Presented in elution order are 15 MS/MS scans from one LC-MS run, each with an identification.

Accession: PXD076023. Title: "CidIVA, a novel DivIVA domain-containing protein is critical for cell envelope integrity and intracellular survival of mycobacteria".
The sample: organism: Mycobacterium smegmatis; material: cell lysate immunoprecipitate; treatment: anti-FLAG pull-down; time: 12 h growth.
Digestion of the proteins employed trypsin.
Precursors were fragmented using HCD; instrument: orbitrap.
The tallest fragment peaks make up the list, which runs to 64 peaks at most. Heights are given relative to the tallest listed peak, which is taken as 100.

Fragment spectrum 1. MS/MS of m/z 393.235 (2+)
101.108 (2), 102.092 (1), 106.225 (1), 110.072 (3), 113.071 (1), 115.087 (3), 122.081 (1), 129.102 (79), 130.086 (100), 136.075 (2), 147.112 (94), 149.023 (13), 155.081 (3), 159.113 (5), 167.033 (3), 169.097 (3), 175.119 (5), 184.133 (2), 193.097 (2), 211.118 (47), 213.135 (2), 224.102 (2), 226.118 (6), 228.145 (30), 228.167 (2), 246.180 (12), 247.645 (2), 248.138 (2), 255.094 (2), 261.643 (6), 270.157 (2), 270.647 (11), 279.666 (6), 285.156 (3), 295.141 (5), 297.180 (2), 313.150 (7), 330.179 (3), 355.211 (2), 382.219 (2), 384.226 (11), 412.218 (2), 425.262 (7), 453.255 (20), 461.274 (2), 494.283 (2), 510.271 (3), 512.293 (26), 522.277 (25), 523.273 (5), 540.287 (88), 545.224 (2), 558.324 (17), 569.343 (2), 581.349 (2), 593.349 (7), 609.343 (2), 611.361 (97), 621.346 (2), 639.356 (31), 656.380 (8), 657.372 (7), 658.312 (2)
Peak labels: 147.112 = y1 +K, 246.180 = y2 +V, 461.274 = y5 +GAS, 558.324 = y6 +P, 279.666 = y6^2, 228.145 = b2 +AR, 382.219 = b4 +PG, 453.255 = b5 +A, 540.287 = b6 +S, 270.647 = b6^2, 639.356 = b7 +V, 129.102 = y1-18, 130.086 = y1-17, 211.118 = b2-17, 522.277 = b6-18, 261.643 = b6-18^2, 621.346 = b7-18, 425.262 = a5, 512.293 = a6, 611.361 = a7, 384.226 = parent-18^2, 155.081 = int(PG), 226.118 = int(PGA), 313.150 = int(PGAS), 412.218 = int(PGASV), 101.108 = immonium K
Rank 1: ARPGASVK
Reliability: high
Share of listed intensity explained: 87%; Backbone bonds with an ion: 6 of 7

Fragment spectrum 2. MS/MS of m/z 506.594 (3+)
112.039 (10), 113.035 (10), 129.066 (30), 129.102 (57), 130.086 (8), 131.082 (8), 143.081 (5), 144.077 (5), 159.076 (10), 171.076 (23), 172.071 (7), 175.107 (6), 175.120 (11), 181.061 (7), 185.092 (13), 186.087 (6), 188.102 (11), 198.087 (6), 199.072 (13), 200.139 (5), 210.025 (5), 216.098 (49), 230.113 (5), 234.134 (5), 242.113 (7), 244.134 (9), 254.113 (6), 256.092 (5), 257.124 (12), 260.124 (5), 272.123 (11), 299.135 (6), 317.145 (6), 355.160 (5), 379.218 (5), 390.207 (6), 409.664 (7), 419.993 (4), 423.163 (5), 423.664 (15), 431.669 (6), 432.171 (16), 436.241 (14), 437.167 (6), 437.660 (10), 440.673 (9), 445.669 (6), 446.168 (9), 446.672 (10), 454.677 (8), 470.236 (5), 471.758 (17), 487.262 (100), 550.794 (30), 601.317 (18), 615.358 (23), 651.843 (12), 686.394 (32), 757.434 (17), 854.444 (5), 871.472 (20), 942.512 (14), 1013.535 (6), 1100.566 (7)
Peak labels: 175.120 = y1 +R, 390.207 = y4 +SGA, 487.262 = y5 +P, 244.134 = y5^2, 615.358 = y6 +K, 686.394 = y7 +A, 757.434 = y8 +A, 379.218 = y8^2, 871.472 = y9 +N, 436.241 = y9^2, 942.512 = y10 +A, 471.758 = y10^2, 550.794 = y12^2 +SA, 601.317 = y13^2 +T, 651.843 = y14^2 +T, 216.098 = b2 +TN, 317.145 = b3 +T, 470.236 = y5-17, 854.444 = y9-17, 198.087 = b2-18, 199.072 = b2-17, 299.135 = b3-18, 188.102 = a2, 129.066 = int(GA), 131.082 = int(SA-28), 143.081 = int(AA), 159.076 = int(SA), 185.092 = int(PS), 186.087 = int(AN), 200.139 = int(AK), 230.113 = int(SAA), 242.113 = int(PSG), 257.124 = int(AAN), 260.124 = int(TSA)
Rank 1: TNTTSAANAAKPSGAR
Reliability: high
Share of listed intensity explained: 65%; Backbone bonds with an ion: 11 of 15

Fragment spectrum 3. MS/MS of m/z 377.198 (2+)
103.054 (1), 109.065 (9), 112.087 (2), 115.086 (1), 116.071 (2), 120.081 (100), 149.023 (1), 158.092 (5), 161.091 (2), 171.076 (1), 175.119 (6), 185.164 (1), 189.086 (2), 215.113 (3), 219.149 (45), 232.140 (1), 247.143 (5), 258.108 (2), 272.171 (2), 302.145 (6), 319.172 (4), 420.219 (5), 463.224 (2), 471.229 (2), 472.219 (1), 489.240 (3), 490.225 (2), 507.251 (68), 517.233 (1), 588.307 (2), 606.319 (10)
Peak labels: 175.119 = y1 +R, 232.140 = y2 +G, 319.172 = y3 +S, 420.219 = y4 +T, 507.251 = y5 +S, 606.319 = y6 +V, 247.143 = b2 +FV, 158.092 = y1-17, 215.113 = y2-17, 302.145 = y3-17, 489.240 = y5-18, 490.225 = y5-17, 588.307 = y6-18, 219.149 = a2, 161.091 = int(ST-28), 171.076 = int(ST-18), 189.086 = int(ST), 112.087 = immonium R-17, 120.081 = immonium F
Rank 1: FVSTSGR
Reliability: high
Share of listed intensity explained: 91%; Backbone bonds with an ion: 6 of 6

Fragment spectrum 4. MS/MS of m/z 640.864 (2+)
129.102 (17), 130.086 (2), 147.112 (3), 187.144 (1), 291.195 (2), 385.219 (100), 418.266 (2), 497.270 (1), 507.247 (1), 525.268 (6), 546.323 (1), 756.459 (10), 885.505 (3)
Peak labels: 147.112 = y1 +K, 418.266 = y4 +TGI, 546.323 = y5 +Q, 756.459 = y7 +PL, 885.505 = y8 +E, 525.268 = b5, 129.102 = y1-18, 130.086 = y1-17, 497.270 = a5
Rank 1: (pyro)-QGVKEPLQTGIK
Reliability: fairly high
Share of listed intensity explained: 31%; Backbone bonds with an ion: 5 of 11

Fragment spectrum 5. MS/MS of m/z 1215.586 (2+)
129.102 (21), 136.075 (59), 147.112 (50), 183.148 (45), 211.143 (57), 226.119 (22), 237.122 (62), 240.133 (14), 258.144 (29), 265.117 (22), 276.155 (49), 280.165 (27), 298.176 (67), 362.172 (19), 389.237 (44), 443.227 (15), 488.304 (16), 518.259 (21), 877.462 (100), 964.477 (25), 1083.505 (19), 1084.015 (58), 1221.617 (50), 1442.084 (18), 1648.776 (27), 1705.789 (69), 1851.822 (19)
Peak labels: 147.112 = y1 +K, 276.155 = y2 +E, 389.237 = y3 +I, 488.304 = y4 +V, 877.462 = y7 +PEY, 1221.617 = y11, 1648.776 = y15, 265.117 = b2 +TY, 362.172 = b3 +P, 129.102 = y1-18, 258.144 = y2-18, 237.122 = a2, 183.148 = int(PL-28), 211.143 = int(PL), 226.119 = int(PQ), 280.165 = int(PLS-18), 298.176 = int(PLS), 518.259 = int(PLSYG), 136.075 = immonium Y
Rank 1: TYPLSYGPQSDGSLSPEYVIEK
Reliability: fairly high
Share of listed intensity explained: 77%; Backbone bonds with an ion: 9 of 21

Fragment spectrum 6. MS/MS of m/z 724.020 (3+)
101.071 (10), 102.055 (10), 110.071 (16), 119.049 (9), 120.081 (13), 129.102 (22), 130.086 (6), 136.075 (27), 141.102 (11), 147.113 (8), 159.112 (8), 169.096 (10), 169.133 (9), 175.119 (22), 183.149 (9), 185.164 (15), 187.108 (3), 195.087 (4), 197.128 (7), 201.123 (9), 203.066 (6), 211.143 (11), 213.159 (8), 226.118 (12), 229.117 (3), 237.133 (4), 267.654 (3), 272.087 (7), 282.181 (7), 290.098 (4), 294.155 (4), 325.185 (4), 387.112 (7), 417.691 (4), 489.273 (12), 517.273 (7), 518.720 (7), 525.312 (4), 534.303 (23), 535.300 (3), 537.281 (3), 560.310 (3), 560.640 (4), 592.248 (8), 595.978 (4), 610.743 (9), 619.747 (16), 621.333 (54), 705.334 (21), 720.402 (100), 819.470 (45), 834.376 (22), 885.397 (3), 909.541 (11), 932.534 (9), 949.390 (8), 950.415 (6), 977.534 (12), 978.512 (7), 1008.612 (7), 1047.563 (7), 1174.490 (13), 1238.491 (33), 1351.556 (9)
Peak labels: 175.119 = y1 +R, 534.303 = y4 +PYV, 267.654 = y4^2, 621.333 = y5 +S, 720.402 = y6 +V, 819.470 = y7 +V, 592.248 = b6, 705.334 = b7 +L, 834.376 = b8 +E, 417.691 = b8^2, 518.720 = b10^2 +DS, 1238.491 = b12 +SD, 619.747 = b12^2, 517.273 = y4-17, 885.397 = b9-64, 1174.490 = b12-64, 610.743 = b12-18^2, 159.112 = int(VS-28), 169.096 = int(VS-18), 185.164 = int(LV-28), 187.108 = int(VS), 201.123 = int(DL-28), 203.066 = int(DS), 213.159 = int(LV), 229.117 = int(DL), 272.087 = int(DSS-18), 290.098 = int(DSS), 102.055 = immonium E, 136.075 = immonium Y
Rank 1: SRGM(ox)SGLEDSSDLVVSPYVR
Reliability: high
Share of listed intensity explained: 64%; Backbone bonds with an ion: 10 of 19

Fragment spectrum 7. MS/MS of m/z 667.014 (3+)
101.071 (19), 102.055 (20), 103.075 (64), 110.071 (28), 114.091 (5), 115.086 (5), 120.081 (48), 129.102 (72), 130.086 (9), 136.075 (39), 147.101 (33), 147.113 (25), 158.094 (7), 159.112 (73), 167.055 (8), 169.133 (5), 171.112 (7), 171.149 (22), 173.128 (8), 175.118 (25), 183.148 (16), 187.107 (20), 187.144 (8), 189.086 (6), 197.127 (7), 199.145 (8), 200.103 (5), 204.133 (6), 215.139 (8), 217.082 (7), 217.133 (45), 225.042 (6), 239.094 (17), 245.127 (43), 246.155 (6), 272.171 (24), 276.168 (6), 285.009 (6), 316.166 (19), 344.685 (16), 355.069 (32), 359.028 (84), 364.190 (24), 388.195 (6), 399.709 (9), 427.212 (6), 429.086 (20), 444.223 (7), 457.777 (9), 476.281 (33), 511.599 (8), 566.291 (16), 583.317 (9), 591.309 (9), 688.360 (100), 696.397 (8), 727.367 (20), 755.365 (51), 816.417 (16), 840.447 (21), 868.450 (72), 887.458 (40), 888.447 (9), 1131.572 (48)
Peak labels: 175.118 = y1 +R, 276.168 = y2 +T, 476.281 = y4 +SL, 591.309 = y5 +D, 688.360 = y6 +P, 344.685 = y6^2, 816.417 = y7 +Q, 887.458 = y8 +A, 1131.572 = y10 +PF, 566.291 = y10^2, 755.365 = b7, 868.450 = b8 +I, 158.094 = y1-17, 399.709 = y7-18^2, 727.367 = a7, 316.166 = int(PFA), 444.223 = int(PFAQ), 101.071 = immonium Q, 102.055 = immonium E, 120.081 = immonium F
Rank 1: GDTREPVIPFAQPDSLTR
Reliability: high
Share of listed intensity explained: 40%; Backbone bonds with an ion: 9 of 17

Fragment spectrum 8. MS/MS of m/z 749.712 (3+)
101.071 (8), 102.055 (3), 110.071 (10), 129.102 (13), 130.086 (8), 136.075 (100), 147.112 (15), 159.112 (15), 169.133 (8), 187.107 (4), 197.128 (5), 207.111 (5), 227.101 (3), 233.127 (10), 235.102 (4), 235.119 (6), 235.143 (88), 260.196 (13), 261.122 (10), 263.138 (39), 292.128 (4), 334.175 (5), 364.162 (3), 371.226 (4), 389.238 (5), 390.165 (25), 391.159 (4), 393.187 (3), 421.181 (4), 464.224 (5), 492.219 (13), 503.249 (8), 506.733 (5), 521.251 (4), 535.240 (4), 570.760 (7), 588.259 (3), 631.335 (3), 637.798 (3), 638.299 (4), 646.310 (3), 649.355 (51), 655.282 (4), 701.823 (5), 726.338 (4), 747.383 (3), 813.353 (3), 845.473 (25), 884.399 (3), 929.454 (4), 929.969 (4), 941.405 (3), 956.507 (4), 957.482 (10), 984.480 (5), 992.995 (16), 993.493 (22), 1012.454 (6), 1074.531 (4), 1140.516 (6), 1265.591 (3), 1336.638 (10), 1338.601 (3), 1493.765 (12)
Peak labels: 147.112 = y1 +K, 260.196 = y2 +L, 389.238 = y3 +E, 649.355 = y5 +PY, 845.473 = y7 +PV, 1493.765 = y13, 747.383 = y13^2, 957.482 = y17^2, 992.995 = y18^2 +A, 1074.531 = y19^2 +Y, 263.138 = b2 +VY, 334.175 = b3 +A, 637.798 = b12^2, 701.823 = b13^2 +Q, 129.102 = y1-18, 130.086 = y1-17, 371.226 = y3-18, 956.507 = y8-17, 984.480 = y18-17^2, 235.143 = a2, 169.133 = int(PV-28), 197.128 = int(PV), 227.101 = int(PE), 233.127 = int(PY-28), 235.119 = int(HP), 261.122 = int(PY), 292.128 = int(YAG), 364.162 = int(PEH), 390.165 = int(PYE), 393.187 = int(PHSA), 421.181 = int(GPEH), 503.249 = int(PYEL), 101.071 = immonium Q, 102.055 = immonium E, 110.071 = immonium H, 136.075 = immonium Y, 638.299 = b12^2 13C, 993.493 = y18^2 13C
Rank 1: VYAGPEHPHSAQQPVPYELK
Reliability: high
Share of listed intensity explained: 81%; Backbone bonds with an ion: 10 of 19

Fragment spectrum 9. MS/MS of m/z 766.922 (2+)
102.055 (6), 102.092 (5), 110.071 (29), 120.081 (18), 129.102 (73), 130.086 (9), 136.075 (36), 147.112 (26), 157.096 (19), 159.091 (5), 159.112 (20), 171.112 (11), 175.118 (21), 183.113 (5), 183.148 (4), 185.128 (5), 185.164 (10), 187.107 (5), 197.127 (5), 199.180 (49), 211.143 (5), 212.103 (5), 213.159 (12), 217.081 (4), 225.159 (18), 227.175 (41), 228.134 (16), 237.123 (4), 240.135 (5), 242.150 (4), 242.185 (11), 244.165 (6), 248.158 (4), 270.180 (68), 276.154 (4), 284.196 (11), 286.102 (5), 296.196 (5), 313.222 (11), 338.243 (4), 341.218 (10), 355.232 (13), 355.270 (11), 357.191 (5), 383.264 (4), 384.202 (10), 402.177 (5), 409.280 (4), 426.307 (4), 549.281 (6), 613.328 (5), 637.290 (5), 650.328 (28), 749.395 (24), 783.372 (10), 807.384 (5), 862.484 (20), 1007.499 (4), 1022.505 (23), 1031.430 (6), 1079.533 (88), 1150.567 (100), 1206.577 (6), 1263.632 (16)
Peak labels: 175.118 = y1 +R, 549.281 = y5, 650.328 = y6 +T, 749.395 = y7 +V, 862.484 = y8 +L, 1022.505 = y9 +C(cam), 1079.533 = y10 +G, 1150.567 = y11 +A, 157.096 = b2 +VG, 270.180 = b3 +L, 383.264 = b4 +I, 129.102 = a2, 242.185 = a3, 355.270 = a4, 171.112 = int(GL), 185.128 = int(IA), 185.164 = int(LV-28), 199.180 = int(LI-28), 213.159 = int(LV), 227.175 = int(LI), 242.150 = int(IAG), 284.196 = int(GLI), 355.232 = int(GLIA), 402.177 = int(IAGC(cam))
Rank 1: VGLIAGC(cam)LVTSGVMR
Reliability: high
Share of listed intensity explained: 65%; Backbone bonds with an ion: 10 of 14

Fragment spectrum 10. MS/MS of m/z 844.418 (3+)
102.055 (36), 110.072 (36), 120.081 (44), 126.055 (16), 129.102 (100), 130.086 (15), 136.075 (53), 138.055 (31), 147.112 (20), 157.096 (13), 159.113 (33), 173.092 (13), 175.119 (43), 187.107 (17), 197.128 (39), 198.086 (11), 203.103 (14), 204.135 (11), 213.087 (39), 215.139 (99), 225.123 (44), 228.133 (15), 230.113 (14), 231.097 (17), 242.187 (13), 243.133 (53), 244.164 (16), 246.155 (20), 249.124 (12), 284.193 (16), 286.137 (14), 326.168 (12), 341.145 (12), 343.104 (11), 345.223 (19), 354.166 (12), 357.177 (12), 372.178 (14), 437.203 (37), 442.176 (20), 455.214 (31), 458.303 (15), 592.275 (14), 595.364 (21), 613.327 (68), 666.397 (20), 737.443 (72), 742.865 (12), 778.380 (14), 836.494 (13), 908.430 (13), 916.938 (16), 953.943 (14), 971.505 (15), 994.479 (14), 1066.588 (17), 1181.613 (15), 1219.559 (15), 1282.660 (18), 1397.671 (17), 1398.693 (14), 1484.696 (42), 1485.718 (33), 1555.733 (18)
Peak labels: 175.119 = y1 +R, 246.155 = y2 +A, 345.223 = y3 +V, 458.303 = y4 +L, 595.364 = y5 +H, 666.397 = y6 +A, 737.443 = y7 +A, 836.494 = y8 +V, 1066.588 = y10 +TE, 1181.613 = y11 +D, 1282.660 = y12 +T, 1397.671 = y13 +D, 1484.696 = y14 +S, 742.865 = y14^2, 1555.733 = y15 +A, 778.380 = y15^2, 994.479 = y19^2, 243.133 = b2 +EL, 372.178 = b3 +E, 225.123 = b2-18, 354.166 = b3-18, 455.214 = b4-18, 102.055 = a1, 215.139 = a2, 129.102 = int(GV-28), 157.096 = int(GV), 173.092 = int(TA), 203.103 = int(ET-28), 213.087 = int(ET-18), 228.133 = int(AGV), 230.113 = int(TAG), 231.097 = int(ET), 284.193 = int(LVA), 286.137 = int(GVE), 110.072 = immonium H, 120.081 = immonium F
Rank 1: ELETAGVEFASDTDTEVAAHLVAR
Reliability: fairly high
Share of listed intensity explained: 63%; Backbone bonds with an ion: 17 of 23

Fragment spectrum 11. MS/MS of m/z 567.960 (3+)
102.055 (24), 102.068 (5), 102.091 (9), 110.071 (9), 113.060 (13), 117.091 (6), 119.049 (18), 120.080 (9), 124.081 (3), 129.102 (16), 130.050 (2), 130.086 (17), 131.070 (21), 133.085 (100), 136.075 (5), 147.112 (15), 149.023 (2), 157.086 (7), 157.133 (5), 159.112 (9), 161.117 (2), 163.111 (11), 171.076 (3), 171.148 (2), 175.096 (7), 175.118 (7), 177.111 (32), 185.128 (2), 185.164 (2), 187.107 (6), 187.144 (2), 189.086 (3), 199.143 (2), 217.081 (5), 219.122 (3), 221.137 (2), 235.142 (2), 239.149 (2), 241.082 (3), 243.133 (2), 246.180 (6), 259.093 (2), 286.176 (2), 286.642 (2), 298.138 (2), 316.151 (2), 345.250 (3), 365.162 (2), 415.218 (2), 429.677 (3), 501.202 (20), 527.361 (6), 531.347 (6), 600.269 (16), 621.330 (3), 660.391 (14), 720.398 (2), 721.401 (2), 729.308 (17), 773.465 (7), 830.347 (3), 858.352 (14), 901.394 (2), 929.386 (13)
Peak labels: 147.112 = y1 +K, 246.180 = y2 +V, 345.250 = y3 +V, 531.347 = y5 +SV, 660.391 = y6 +E, 773.465 = y7 +L, 501.202 = b4, 600.269 = b5 +V, 729.308 = b6 +E, 365.162 = b6^2, 858.352 = b7 +E, 429.677 = b7^2, 929.386 = b8 +A, 129.102 = y1-18, 130.086 = y1-17, 901.394 = a8, 286.176 = int(SVV), 298.138 = int(ESV-18), 316.151 = int(ESV), 415.218 = int(ESVV), 102.055 = immonium E
Rank 1: NRDDVEEALESVVVK
Reliability: high
Share of listed intensity explained: 38%; Backbone bonds with an ion: 10 of 14

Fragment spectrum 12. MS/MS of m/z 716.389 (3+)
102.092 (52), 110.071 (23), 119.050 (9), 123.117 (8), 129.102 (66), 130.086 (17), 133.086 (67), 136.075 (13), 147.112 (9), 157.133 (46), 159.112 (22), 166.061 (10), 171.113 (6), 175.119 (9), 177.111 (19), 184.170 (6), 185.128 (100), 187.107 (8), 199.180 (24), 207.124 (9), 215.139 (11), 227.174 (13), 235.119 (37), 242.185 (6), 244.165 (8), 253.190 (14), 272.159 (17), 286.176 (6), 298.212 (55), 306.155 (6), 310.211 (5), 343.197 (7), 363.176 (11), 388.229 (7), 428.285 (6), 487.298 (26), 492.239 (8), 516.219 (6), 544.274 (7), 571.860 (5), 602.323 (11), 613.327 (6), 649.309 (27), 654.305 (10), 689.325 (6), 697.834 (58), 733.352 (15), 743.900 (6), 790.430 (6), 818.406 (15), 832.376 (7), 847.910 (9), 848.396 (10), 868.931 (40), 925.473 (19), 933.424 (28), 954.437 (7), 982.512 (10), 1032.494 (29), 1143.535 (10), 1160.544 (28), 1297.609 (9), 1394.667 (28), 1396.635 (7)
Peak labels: 175.119 = y1 +R, 388.229 = y4 +AAA, 487.298 = y5 +V, 602.323 = y6 +D, 832.376 = y8 +DD, 933.424 = y9 +T, 1032.494 = y10 +V, 1160.544 = y11 +Q, 1297.609 = y12 +H, 649.309 = y12^2, 1394.667 = y13 +P, 697.834 = y13^2, 733.352 = y14^2 +A, 818.406 = y16^2 +GL, 868.931 = y17^2 +T, 925.473 = y18^2 +L, 185.128 = b2 +LA, 298.212 = b3 +L, 1143.535 = y11-17, 689.325 = y13-17^2, 157.133 = a2, 171.113 = int(GL), 199.180 = int(LL-28), 207.124 = int(PH-28), 215.139 = int(LT), 227.174 = int(LL), 235.119 = int(PH), 272.159 = int(LTG), 306.155 = int(APH), 343.197 = int(TGLA), 363.176 = int(PHQ), 110.071 = immonium H
Rank 1: LALLTGLAPHQVTDDDVAAAR
Reliability: high
Share of listed intensity explained: 62%; Backbone bonds with an ion: 15 of 20

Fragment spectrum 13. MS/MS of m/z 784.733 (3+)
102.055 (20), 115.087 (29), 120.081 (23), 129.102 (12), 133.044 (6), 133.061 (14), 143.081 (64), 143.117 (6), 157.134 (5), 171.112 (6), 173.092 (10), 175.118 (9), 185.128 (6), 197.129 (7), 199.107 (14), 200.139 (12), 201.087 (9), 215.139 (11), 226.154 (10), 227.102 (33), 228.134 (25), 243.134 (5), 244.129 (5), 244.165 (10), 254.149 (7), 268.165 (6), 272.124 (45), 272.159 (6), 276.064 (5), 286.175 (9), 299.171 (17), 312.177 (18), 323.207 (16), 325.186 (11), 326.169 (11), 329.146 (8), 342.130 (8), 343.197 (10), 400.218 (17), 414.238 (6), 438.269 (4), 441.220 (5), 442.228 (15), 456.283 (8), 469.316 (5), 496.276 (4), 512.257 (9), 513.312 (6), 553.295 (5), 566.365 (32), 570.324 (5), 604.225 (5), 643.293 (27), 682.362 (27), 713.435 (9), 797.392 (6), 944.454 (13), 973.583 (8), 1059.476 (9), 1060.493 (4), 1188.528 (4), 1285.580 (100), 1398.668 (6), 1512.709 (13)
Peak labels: 175.118 = y1 +R, 312.177 = y2 +H, 441.220 = y3 +E, 512.257 = y4 +A, 682.362 = y6 +GI, 797.392 = y7 +D, 944.454 = y8 +F, 1059.476 = y9 +D, 1188.528 = y10 +E, 1285.580 = y11 +P, 643.293 = y11^2, 1398.668 = y12 +I, 1512.709 = y13 +N, 143.081 = b2 +AA, 272.124 = b3 +E, 442.228 = b5 +LG, 115.087 = a2, 244.129 = a3, 143.117 = int(LG-28), 157.134 = int(AI-28), 171.112 = int(LG), 173.092 = int(TA), 185.128 = int(AI), 197.129 = int(IT-18), 199.107 = int(PE-28), 200.139 = int(IN-28), 201.087 = int(AE), 215.139 = int(IT), 227.102 = int(PE), 228.134 = int(IN), 243.134 = int(EL), 254.149 = int(GIT-18), 268.165 = int(ITA-18), 272.159 = int(GIT), 286.175 = int(ITA), 299.171 = int(AIN), 325.186 = int(NIP), 342.130 = int(PED), 343.197 = int(GITA), 400.218 = int(TAIN), 438.269 = int(INIP), 604.225 = int(PEDFD), 102.055 = immonium E, 120.081 = immonium F
Rank 1: AAELGITAINIPEDFDGIAEHR
Reliability: high
Share of listed intensity explained: 79%; Backbone bonds with an ion: 15 of 21

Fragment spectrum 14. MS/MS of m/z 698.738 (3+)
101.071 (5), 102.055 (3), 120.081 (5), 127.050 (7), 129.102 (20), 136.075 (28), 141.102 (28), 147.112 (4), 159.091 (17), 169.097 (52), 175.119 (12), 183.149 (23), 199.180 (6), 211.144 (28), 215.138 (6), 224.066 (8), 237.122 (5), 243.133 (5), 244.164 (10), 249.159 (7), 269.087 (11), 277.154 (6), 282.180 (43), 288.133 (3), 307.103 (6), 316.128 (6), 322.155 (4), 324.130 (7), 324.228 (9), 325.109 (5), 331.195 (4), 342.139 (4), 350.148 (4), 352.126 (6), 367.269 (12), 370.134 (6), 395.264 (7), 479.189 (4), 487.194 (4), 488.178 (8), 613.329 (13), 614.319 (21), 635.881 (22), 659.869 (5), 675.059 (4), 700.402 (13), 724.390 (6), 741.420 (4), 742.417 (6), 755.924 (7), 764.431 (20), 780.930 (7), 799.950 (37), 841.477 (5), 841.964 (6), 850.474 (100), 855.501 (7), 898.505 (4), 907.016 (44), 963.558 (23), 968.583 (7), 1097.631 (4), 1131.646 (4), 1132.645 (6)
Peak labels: 175.119 = y1 +R, 635.881 = y13^2, 700.402 = y14^2 +E, 764.431 = y15^2 +Q, 799.950 = y16^2 +A, 850.474 = y17^2 +T, 907.016 = y18^2 +I, 963.558 = y19^2 +L, 675.059 = y20^3 +P, 169.097 = b2 +AP, 282.180 = b3 +L, 395.264 = b4 +I, 1097.631 = y11-17, 755.924 = y15-17^2, 841.964 = y17-17^2, 898.505 = y18-17^2, 141.102 = a2, 367.269 = a4, 183.149 = int(PL-28), 211.144 = int(PL), 215.138 = int(IT), 324.228 = int(PLI), 101.071 = immonium Q, 102.055 = immonium E
Rank 1: APLITAQEGVSASAALGLLRR
Reliability: fairly high
Share of listed intensity explained: 63%; Backbone bonds with an ion: 9 of 20

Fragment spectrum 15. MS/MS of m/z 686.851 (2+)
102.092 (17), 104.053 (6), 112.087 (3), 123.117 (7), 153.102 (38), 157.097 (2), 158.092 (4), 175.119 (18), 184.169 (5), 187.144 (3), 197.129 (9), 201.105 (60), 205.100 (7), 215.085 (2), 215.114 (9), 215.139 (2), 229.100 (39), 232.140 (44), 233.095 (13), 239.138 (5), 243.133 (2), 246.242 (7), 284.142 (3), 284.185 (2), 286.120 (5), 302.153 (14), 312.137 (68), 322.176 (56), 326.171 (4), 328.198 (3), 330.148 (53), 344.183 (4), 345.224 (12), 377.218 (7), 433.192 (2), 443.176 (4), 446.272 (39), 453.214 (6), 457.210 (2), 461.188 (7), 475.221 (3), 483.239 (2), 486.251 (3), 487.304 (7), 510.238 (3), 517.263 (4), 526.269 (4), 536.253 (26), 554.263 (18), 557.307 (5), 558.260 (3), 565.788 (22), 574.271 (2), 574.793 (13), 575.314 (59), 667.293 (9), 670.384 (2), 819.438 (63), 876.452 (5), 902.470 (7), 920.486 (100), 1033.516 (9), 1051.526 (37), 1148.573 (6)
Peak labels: 175.119 = y1 +R, 232.140 = y2 +G, 345.224 = y3 +I, 446.272 = y4 +T, 575.314 = y5 +E, 819.438 = y7 +ML, 920.486 = y8 +T, 1051.526 = y9 +M, 526.269 = y9^2, 1148.573 = y10 +P, 574.793 = y10^2, 322.176 = b3 +(pyro)-QLP, 453.214 = b4 +M, 554.263 = b5 +T, 158.092 = y1-17, 215.114 = y2-17, 328.198 = y3-17, 557.307 = y5-18, 670.384 = y6-18, 902.470 = y8-18, 1033.516 = y9-18, 517.263 = y9-18^2, 565.788 = y10-18^2, 536.253 = b5-18, 667.293 = b6-18, 197.129 = a2, 187.144 = int(TI-28), 201.105 = int(PM-28), 205.100 = int(MT-28), 215.085 = int(MT-18), 215.139 = int(TI), 229.100 = int(PM), 233.095 = int(MT), 243.133 = int(LE), 312.137 = int(PMT-18), 326.171 = int(LET-18), 330.148 = int(PMT), 344.183 = int(LET), 461.188 = int(PMTM), 475.221 = int(TMLE), 574.271 = int(PMTML), 104.053 = immonium M, 112.087 = immonium R-17
Rank 1: (pyro)-QLPMTMLETIGR
Reliability: high
Share of listed intensity explained: 86%; Backbone bonds with an ion: 9 of 11